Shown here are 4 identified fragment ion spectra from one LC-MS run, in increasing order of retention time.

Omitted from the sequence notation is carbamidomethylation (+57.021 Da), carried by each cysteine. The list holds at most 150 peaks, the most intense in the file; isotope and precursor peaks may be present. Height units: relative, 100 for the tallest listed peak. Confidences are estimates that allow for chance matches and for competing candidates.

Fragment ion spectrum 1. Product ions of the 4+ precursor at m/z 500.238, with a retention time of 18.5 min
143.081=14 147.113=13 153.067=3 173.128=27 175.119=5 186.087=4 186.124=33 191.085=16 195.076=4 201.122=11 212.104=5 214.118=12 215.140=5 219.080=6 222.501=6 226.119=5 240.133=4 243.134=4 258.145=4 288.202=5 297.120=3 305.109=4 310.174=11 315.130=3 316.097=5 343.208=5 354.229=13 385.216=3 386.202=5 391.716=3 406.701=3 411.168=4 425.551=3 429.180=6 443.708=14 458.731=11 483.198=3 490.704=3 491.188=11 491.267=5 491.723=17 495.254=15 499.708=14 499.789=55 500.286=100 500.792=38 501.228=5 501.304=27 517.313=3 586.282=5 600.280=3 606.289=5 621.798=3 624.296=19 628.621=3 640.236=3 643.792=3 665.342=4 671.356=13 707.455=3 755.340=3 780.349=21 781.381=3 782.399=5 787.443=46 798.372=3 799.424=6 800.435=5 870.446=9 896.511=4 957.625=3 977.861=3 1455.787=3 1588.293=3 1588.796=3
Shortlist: {"LEKDNAADKADAMEGQYK selected as M+1": "99%"}
Modified residues: none
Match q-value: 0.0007
Precursor neutral mass: 1996.923 Da (M+1 peak)
Stretches of unproven order: K3-D11
Fragment assignments:
* 147.113 = y1
* 215.140 = a2
* 243.134 = b2
* 297.120 = int. EGQ-H2O
* 310.174 = y2
* 315.130 = int. EGQ
* 386.202 = int. AADK
* 495.254 = y4
* 586.282 = b11++
* 606.289 = y5-H2O
* 621.798 = b12++
* 624.296 = y5
* 628.621 = y17+++
* 755.340 = y6
* 780.349 = b15++

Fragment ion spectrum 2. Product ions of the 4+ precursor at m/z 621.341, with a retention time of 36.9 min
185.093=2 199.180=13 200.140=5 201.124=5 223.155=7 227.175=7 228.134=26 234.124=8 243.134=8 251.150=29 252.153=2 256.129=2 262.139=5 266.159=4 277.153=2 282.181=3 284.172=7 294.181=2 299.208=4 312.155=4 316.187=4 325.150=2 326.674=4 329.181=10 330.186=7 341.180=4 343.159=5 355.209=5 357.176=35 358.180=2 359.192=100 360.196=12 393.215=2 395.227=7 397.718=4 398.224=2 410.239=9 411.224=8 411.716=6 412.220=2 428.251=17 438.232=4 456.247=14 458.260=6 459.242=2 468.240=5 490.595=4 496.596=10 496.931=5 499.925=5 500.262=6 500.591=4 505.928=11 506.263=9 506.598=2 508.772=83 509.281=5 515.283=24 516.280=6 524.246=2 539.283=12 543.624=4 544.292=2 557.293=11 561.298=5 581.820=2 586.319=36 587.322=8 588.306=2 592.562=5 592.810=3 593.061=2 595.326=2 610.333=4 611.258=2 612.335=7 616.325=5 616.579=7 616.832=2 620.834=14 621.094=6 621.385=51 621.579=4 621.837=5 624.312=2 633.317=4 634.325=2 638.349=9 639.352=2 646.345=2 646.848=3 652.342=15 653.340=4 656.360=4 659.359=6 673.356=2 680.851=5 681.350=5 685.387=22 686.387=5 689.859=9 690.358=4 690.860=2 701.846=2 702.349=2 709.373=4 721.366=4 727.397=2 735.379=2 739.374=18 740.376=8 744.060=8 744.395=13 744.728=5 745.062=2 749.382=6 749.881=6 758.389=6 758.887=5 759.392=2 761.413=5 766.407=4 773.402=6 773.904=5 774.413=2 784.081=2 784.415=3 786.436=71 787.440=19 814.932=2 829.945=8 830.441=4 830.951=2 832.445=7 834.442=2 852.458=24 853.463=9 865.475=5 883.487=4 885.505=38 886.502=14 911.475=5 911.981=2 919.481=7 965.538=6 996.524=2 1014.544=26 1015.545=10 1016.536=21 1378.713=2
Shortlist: {"LHTLGHYLNLESHIISPAEAHK selected as M+2": "90%"}
Modified residues: none
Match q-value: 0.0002
Precursor neutral mass: 2481.335 Da (M+2 peak)
Stretches of unproven order: T3-H6, N9-L10, P17-E19, H21-K22
Fragment assignments:
* 223.155 = a2
* 251.150 = b2
* 252.153 = b2 isotope
* 256.129 = int. SPA
* 266.159 = y2-H2O
* 284.172 = y2
* 326.674 = y6++
* 355.209 = y3
* 357.176 = int. NLE
* 358.180 = int. NLE isotope
* 411.716 = b7++
* 412.220 = b7++ isotope
* 505.928 = b13+++
* 506.263 = b13+++ isotope
* 506.598 = b13+++ 2nd isotope
* 543.624 = b14+++
* 581.820 = b10++
* 586.319 = y11-H2O++
* 592.562 = y21++++
* 592.810 = y21++++ isotope
* 593.061 = y21++++ 2nd isotope
* 595.326 = y11++
* 610.333 = b16+++
* 616.325 = precursor-H2O++++
* 616.579 = precursor-NH3++++
* 616.832 = precursor-NH3++++ isotope
* 620.834 = precursor++++
* 646.345 = b11++
* 646.848 = b11++ isotope
* 652.342 = y6
* 653.340 = y6 isotope
* 659.359 = b6
* 680.851 = b12-H2O++
* 681.350 = b12-NH3++
* 689.859 = b12++
* 690.358 = b12++ isotope
* 690.860 = b12++ 2nd isotope
* 709.373 = b19+++
* 721.366 = y7-H2O
* 739.374 = y7
* 740.376 = y7 isotope
* 744.060 = y20+++
* 744.395 = y20+++ isotope
* 744.728 = y20+++ 2nd isotope
* 745.062 = y20+++ 3rd isotope
* 749.382 = b13-H2O++
* 749.881 = b13-H2O++ isotope
* 758.389 = b13++
* 758.887 = b13++ isotope
* 759.392 = b13++ 2nd isotope
* 773.402 = y14++
* 773.904 = y14++ isotope
* 774.413 = y14++ 2nd isotope
* 814.932 = b14++
* 829.945 = y15++
* 830.441 = y15++ isotope
* 834.442 = y8-H2O
* 852.458 = y8
* 853.463 = y8 isotope
* 911.475 = y16++
* 911.981 = y16++ isotope
* 965.538 = y9
* 1378.713 = b12

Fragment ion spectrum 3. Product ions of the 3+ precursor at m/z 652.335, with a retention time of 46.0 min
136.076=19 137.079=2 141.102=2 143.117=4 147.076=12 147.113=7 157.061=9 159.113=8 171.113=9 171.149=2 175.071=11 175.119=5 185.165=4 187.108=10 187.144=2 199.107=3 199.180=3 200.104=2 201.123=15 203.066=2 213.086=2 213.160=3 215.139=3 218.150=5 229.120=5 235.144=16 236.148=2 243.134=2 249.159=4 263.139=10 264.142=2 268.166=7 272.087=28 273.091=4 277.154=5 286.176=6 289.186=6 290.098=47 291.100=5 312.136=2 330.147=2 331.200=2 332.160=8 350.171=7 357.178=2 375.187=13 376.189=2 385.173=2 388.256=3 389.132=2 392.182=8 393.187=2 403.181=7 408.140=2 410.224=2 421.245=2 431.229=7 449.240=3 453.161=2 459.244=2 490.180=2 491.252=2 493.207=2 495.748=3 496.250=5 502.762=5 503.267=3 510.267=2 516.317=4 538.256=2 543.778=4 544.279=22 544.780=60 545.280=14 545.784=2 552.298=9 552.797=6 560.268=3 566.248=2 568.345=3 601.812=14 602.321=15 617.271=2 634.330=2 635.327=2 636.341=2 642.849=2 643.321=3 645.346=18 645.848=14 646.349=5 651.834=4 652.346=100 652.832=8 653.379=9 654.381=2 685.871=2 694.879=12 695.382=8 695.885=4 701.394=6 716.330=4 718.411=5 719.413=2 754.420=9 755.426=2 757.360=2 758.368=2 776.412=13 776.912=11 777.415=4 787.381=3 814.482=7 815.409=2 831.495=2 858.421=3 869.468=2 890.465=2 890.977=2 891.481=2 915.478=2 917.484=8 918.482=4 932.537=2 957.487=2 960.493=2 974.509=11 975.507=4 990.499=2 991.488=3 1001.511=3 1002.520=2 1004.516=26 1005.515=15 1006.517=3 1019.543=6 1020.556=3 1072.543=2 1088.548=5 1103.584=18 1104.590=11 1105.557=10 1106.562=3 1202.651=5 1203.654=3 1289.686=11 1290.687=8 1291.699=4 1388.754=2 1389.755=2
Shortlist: {"SSDIYVSVVSYTHQVAAK selected as M+1": "99%"}
Modified residues: none
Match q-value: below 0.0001
Precursor neutral mass: 1953.983 Da (M+1 peak)
Stretches of unproven order: T12-H13
Fragment assignments:
* 136.076 = imm Y
* 137.079 = imm Y isotope
* 143.117 = int. VA-CO
* 147.076 = a2
* 147.113 = y1
* 157.061 = b2-H2O
* 159.113 = int. VS-CO
* 171.113 = int. VA
* 175.071 = b2
* 187.108 = int. VS
* 201.123 = y2-NH3
* 203.066 = int. SD
* 218.150 = y2
* 229.120 = int. DI
* 235.144 = int. YV-CO
* 236.148 = int. YV-CO isotope
* 249.159 = int. IY-CO
* 263.139 = int. YV
* 264.142 = int. YV isotope
* 268.166 = int. VSV-H2O
* 272.087 = b3-H2O
* 273.091 = b3-H2O isotope
* 277.154 = int. IY
* 286.176 = int. VSV
* 289.186 = y3
* 290.098 = b3
* 291.100 = b3 isotope
* 332.160 = int. YVS-H2O
* 350.171 = int. YVS
* 375.187 = a4
* 376.189 = a4 isotope
* 385.173 = b4-H2O
* 388.256 = y4
* 392.182 = int. DIY
* 393.187 = int. DIY isotope
* 403.181 = b4
* 449.240 = int. YVSV
* 459.244 = y8++
* 491.252 = int. DIYV
* 502.762 = y9++
* 503.267 = y9++ isotope
* 516.317 = y5
* 543.778 = y10-NH3++
* 544.279 = y10-NH3++ isotope
* 552.298 = y10++
* 552.797 = y10++ isotope
* 566.248 = b5
* 636.341 = y6-NH3
* 645.346 = y12++
* 645.848 = y12++ isotope
* 646.349 = y12++ 2nd isotope
* 685.871 = y13-H2O++
* 694.879 = y13++
* 695.382 = y13++ isotope
* 695.885 = y13++ 2nd isotope
* 754.420 = y7
* 755.426 = y7 isotope
* 776.412 = y14++
* 776.912 = y14++ isotope
* 777.415 = y14++ 2nd isotope
* 890.465 = y16++
* 917.484 = y8
* 918.482 = y8 isotope
* 1004.516 = y9
* 1005.515 = y9 isotope
* 1006.517 = y9 2nd isotope
* 1103.584 = y10
* 1104.590 = y10 isotope
* 1202.651 = y11
* 1203.654 = y11 isotope
* 1289.686 = y12
* 1290.687 = y12 isotope
* 1291.699 = y12 2nd isotope
* 1388.754 = y13
* 1389.755 = y13 isotope

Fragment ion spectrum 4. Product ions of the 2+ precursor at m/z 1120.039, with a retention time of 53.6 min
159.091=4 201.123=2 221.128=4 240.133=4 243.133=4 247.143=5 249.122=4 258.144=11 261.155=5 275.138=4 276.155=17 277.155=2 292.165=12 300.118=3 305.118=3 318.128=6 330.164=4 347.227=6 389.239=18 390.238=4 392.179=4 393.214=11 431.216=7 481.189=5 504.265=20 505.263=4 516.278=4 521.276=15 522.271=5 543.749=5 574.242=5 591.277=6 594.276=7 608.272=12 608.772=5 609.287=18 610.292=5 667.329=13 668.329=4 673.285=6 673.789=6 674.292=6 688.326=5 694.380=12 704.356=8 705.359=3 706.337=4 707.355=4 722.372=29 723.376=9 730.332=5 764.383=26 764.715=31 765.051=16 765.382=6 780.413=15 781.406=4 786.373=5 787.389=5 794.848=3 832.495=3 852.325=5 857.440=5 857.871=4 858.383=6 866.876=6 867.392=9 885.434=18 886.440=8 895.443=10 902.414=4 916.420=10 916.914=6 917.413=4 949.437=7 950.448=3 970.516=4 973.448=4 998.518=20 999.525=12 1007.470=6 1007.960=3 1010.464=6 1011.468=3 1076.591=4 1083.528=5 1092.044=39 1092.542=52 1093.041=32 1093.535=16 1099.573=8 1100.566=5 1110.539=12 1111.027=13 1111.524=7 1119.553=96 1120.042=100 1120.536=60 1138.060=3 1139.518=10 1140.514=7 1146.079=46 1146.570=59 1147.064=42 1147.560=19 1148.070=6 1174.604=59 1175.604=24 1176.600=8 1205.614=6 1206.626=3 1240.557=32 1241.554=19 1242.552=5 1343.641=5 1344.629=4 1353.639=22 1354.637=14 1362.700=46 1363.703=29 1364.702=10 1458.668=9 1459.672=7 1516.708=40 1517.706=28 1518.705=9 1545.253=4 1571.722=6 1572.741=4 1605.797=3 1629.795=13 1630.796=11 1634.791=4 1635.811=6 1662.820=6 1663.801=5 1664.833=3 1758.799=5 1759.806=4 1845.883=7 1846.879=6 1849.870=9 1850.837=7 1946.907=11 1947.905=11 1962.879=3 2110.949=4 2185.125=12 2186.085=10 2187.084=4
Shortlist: {"KYTSEIYLTEDDLYDIEK selected as M+1": "99%"}
Modified residues: none
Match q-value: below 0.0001
Precursor neutral mass: 2238.063 Da (M+1 peak)
Stretches of unproven order: K1-Y2, S4-E5, E17-K18
Fragment assignments:
* 243.133 = int. EI
* 258.144 = y2-H2O
* 275.138 = b2-NH3
* 276.155 = y2
* 277.155 = int. IY
* 292.165 = b2
* 300.118 = int. TSE-H2O
* 318.128 = int. TSE
* 330.164 = int. SEI
* 389.239 = y3
* 390.238 = int. IYL
* 392.179 = int. DLY
* 393.214 = b3
* 431.216 = int. TSEI
* 481.189 = int. YTSE
* 504.265 = y4
* 505.263 = int. LYDI
* 591.277 = b5-H2O
* 609.287 = b5
* 610.292 = b5 isotope
* 667.329 = y5
* 668.329 = y5 isotope
* 694.380 = a6
* 704.356 = b6-H2O
* 705.359 = b6-H2O isotope
* 722.372 = b6
* 723.376 = b6 isotope
* 780.413 = y6
* 786.373 = b13++
* 857.440 = a7
* 885.434 = b7
* 886.440 = b7 isotope
* 895.443 = y7
* 916.420 = b15-H2O++
* 916.914 = b15-H2O++ isotope
* 917.413 = b15-H2O++ 2nd isotope
* 973.448 = b16-NH3++
* 998.518 = b8
* 999.525 = b8 isotope
* 1010.464 = y8
* 1011.468 = y8 isotope
* 1099.573 = b9
* 1110.539 = precursor-H2O++
* 1111.027 = precursor-NH3++
* 1111.524 = precursor-NH3++ isotope
* 1139.518 = y9
* 1140.514 = y9 isotope
* 1240.557 = y10
* 1241.554 = y10 isotope
* 1242.552 = y10 2nd isotope
* 1343.641 = b11
* 1353.639 = y11
* 1354.637 = y11 isotope
* 1458.668 = b12
* 1459.672 = b12 isotope
* 1516.708 = y12
* 1517.706 = y12 isotope
* 1518.705 = y12 2nd isotope
* 1629.795 = y13
* 1630.796 = y13 isotope
* 1845.883 = y15
* 1846.879 = y15 isotope
* 1946.907 = y16
* 1947.905 = y16 isotope

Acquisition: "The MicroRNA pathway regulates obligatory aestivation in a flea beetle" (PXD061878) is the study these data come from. Sample source (organism): Psylliodes chrysocephalus. Conditions of this sample: material: whole body, adult females (pool of 4). Peptides were generated by digestion with trypsin. Fragmentation: HCD; instrument: Q Exactive.